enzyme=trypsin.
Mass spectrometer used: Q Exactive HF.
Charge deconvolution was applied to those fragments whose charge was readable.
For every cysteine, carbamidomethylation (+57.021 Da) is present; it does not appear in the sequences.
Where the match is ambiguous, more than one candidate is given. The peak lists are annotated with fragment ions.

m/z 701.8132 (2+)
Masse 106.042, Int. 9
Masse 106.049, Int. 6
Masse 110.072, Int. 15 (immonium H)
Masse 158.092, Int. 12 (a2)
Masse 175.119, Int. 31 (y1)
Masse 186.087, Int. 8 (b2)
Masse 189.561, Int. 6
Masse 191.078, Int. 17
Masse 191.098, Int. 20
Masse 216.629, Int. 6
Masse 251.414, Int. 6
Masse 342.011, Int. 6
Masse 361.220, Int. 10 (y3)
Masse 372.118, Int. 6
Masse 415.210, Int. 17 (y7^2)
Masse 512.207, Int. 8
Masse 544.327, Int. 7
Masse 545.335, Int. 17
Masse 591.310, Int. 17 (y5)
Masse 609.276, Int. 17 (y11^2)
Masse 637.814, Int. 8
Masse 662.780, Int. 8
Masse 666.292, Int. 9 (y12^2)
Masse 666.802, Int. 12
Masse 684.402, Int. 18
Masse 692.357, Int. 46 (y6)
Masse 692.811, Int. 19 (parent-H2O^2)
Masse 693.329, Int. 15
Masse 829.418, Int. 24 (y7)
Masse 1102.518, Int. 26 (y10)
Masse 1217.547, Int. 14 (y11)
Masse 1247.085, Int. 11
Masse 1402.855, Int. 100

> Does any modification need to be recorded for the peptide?
Nope.

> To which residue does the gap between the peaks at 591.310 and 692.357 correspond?
The residue mass of threonine (T) is 101.048, which matches the gap of 101.047.

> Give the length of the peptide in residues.
A total of 13 residues.

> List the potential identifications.
ANDGSEHTTESVR
Posterior probability: 0.99
Other contenders: none found

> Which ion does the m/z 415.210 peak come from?
Peak at m/z 415.210, assigned y7^2: the last 7 residues (HTTESVR), charge 2+.

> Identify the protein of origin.
Polyketide cyclase (SRIMR7_02440, A0ABY3YTB5), residues 212 to 224.

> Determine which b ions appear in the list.
b2.